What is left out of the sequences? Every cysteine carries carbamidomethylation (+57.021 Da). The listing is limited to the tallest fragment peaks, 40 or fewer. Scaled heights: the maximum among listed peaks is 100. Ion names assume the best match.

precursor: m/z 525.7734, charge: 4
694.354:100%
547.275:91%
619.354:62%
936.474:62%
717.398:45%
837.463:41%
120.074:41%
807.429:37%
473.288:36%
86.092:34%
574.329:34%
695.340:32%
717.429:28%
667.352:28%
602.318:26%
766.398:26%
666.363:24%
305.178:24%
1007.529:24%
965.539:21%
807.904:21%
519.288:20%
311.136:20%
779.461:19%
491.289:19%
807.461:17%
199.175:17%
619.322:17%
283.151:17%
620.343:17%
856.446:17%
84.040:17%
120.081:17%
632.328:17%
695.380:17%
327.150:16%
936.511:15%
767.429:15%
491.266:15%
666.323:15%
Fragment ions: 305.178 is y_3, 491.289 is y_5, 619.354 is y_6, 766.398 is y_7, 837.463 is y_8, 547.275 is b_4, 694.354 is b_5, 807.429 is b_6, 936.474 is b_7, 1007.529 is b_8, 632.328 is b_10²⁺, 602.318 is y_6-NH3, 519.288 is a_4, 120.081 is imm. F
Leading candidate: RWFGFLEAQQAFQSVGTK (99%)
Elemental formula: C98H142N26O26
Calculated mass: 2099.0589 Da
Bonds covered: 10 of 17
Protein: Bifunctional glutamate/proline--tRNA ligase (EPRS1, P07814)
Protein positions: 149-166
Species: Homo sapiens
Observed mass: 2099.064 Da
Order not fixed by the main ion series: R1-G4, S14-V15, G16-K18

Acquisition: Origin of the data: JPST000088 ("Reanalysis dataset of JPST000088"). The sample is from Homo sapiens. Digestion enzyme: trypsin. Spectrometer: TripleTOF 5600.